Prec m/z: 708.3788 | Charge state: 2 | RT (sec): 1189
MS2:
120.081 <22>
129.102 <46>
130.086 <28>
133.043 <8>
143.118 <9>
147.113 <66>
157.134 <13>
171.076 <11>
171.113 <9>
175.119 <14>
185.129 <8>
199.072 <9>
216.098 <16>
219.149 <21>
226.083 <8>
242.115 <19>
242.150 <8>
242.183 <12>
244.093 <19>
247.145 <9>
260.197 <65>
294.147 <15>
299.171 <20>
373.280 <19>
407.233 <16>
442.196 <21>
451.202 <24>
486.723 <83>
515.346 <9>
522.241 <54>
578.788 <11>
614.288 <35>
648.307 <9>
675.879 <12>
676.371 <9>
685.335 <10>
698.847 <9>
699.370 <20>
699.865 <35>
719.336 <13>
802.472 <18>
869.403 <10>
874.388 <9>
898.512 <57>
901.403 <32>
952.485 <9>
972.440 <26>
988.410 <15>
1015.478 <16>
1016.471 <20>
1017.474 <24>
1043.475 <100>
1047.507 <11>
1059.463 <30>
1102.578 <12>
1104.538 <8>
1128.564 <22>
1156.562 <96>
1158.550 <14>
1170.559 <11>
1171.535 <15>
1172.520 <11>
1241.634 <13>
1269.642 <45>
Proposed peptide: RDVAGDASEAALLK
Certainty: very strong
Alternatives: -
Calculated mass: 1414.7416 Da
Intensity explained: 64%
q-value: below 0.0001
Measured neutral mass: 1414.743 Da
Stretches of unproven order: R1-D6, S8-E9
Interpreted peaks: 147.11 = y_1 +K; 260.20 = y_2 +L; 373.28 = y_3 +L; 802.47 = y_8; 614.29 = b_6; 685.34 = b_7 +A; 901.40 = b_9 +SE; 451.20 = b_9^2+; 972.44 = b_10 +A; 486.72 = b_10^2+; 1043.48 = b_11 +A; 522.24 = b_11^2+; 1156.56 = b_12 +L; 578.79 = b_12^2+; 1269.64 = b_13 +L; 129.10 = y_1-18; 130.09 = y_1-17; 1241.63 = y_13-18; 442.20 = b_9-18^2+; 1015.48 = a_11; 1128.56 = a_12; 699.37 = p-18^2+; 699.87 = p-17^2+; 143.12 = internal VA-28; 157.13 = internal AL-28; 171.11 = internal VA; 185.13 = internal AL; 244.09 = internal AGD

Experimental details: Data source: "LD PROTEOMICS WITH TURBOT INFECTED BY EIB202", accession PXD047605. This one is from Scophthalmus maximus. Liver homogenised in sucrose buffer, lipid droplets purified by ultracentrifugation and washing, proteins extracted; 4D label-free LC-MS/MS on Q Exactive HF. Digested with trypsin. Fragmentation by HCD; spectra measured on Q Exactive HF.